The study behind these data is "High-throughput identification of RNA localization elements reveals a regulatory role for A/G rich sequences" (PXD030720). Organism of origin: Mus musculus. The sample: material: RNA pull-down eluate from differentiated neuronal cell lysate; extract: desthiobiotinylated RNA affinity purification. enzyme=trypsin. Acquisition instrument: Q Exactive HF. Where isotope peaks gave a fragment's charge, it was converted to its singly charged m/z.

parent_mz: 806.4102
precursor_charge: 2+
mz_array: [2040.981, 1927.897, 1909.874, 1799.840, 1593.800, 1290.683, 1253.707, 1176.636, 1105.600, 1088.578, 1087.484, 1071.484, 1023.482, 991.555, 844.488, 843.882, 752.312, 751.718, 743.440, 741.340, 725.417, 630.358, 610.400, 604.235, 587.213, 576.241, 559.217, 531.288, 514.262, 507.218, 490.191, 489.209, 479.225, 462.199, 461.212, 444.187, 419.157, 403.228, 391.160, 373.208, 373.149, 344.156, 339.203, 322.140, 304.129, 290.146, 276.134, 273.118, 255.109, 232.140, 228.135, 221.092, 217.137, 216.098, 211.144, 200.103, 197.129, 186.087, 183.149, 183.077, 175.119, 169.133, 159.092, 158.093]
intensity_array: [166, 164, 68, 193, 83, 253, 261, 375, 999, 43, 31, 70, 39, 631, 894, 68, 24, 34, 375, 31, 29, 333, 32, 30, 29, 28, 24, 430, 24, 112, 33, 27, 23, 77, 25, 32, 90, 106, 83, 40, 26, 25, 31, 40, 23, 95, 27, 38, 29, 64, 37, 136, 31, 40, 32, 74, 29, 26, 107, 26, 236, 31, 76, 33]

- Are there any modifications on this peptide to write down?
  None.

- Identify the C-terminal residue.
  Arginine, written R.

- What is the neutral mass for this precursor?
  It is 1610.806 Da, since (m/z − 1.00728) × 2 gives that value.

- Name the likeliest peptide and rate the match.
  YGTNANFTLVQLDR
P(correct): 99%

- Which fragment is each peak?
  158.09 (y1-NH3) | 175.12 (y1) | 186.09 (internal-NA) | 216.10 (internal-TN) | 221.09 (b2) | 228.14 (internal-VQ) | 273.12 (y2-NH3) | 290.15 (y2) | 304.13 (b3-H2O) | 322.14 (b3) | 344.16 (internal-GTNA) | 403.23 (y3) | 419.16 (b4-NH3) | 479.23 (a5) | 489.21 (b5-H2O) | 490.19 (b5-NH3) | 507.22 (b5) | 514.26 (y4-NH3) | 531.29 (y4) | 604.24 (b6-NH3) | 630.36 (y5) | 743.44 (y6) | 844.49 (y7) | 991.56 (y8) | 1088.58 (y9-NH3) | 1105.60 (y9) | 1176.64 (y10) | 1290.68 (y11)

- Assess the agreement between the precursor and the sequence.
  +0.4 ppm, based on a calculated m/z of 806.4099.

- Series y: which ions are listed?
  y1, y2, y3, y4, y5, y6, y7, y8, y9, y10 and y11.

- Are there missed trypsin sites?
  None present.